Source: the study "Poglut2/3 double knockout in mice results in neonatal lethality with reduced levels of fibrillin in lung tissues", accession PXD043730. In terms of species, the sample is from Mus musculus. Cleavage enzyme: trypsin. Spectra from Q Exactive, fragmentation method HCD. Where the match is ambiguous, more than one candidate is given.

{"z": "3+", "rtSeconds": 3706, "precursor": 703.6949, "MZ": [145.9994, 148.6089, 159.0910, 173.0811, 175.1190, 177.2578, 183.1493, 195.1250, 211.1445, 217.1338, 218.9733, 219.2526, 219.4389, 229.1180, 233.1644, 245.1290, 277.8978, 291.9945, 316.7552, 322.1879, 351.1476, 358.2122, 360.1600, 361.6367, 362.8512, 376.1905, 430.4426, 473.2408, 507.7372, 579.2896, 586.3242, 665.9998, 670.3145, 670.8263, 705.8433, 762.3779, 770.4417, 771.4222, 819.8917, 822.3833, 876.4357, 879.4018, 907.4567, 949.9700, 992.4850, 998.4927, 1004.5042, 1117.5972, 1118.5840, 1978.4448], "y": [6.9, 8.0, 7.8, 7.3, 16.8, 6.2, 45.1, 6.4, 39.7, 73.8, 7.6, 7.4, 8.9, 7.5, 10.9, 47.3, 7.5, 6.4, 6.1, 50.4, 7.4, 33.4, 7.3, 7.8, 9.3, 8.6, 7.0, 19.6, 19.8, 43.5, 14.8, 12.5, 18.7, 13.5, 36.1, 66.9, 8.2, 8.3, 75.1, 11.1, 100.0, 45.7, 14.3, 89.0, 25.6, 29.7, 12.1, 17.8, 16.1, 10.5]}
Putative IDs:
1) LPFLDIAPLDIGGADQEFR plus a sodium ion in place of a proton (+21.982 Da), site not determined	strong
From protein: Collagen alpha-2(I) chain (Col1a2, Q01149)
Neutral mass: 2108.063 Da
What each peak is: 175.12 y1 | 322.19 y2 | 579.29 y4 | 822.38 y7 | 879.40 y8 | 992.49 y9 | 670.31 y12^2 | 705.84 y13^2 | 762.38 y14^2 | 819.89 y15^2 | 876.44 y16^2 | 949.97 y17^2 | 998.49 y18^2 | 666.00 y18^3 | 211.14 b2 | 358.21 b3 | 586.32 b5 | 770.44 b7 | 1117.60 b10 | 183.15 a2 | 217.13 int. PF-CO | 229.12 int. LD | 245.13 int. PF | 376.19 int. FLD | 473.24 int. PFLD